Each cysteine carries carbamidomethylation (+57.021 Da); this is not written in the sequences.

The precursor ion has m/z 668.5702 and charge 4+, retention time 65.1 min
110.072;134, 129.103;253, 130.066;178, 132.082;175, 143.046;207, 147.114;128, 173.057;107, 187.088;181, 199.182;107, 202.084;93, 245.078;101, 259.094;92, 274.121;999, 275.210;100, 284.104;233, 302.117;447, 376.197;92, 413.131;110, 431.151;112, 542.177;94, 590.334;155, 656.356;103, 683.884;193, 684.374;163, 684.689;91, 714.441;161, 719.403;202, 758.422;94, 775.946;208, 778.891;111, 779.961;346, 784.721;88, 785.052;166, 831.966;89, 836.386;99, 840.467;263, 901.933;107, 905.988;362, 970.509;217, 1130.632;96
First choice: DWEGDEEMELAHVEHYAELLKK
Probability: 99%
Lower-ranked matches: -
Chemical formula: C118H175N29O40S
Theoretical neutral mass: 2670.2272 Da
Share of listed intensity explained: 57%
Bonds covered: 10 of 21
Protein match: Putative protein PTGES3L (PTGES3L, E9PB15)
Stretches of unproven order: D1-W2, E3-E6, H12-V13, E14-L20
Matched peaks:
ion	m/z
a2	274.121
b2	302.117
y15^2	905.988
y14^2	840.467
y1-H2O	129.103
b2-H2O	284.104
y16^2	970.509
y13^2	775.946
y12^2	719.403
y11^2	683.884
imm H	110.072
y1	147.114
internal GD	173.057
internal DE	245.078
y2	275.210
y9	1130.632
internal EE	259.094

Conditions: The sample comes from Homo sapiens. The peptides come from proteins digested with trypsin. Spectra were acquired by HCD fragmentation.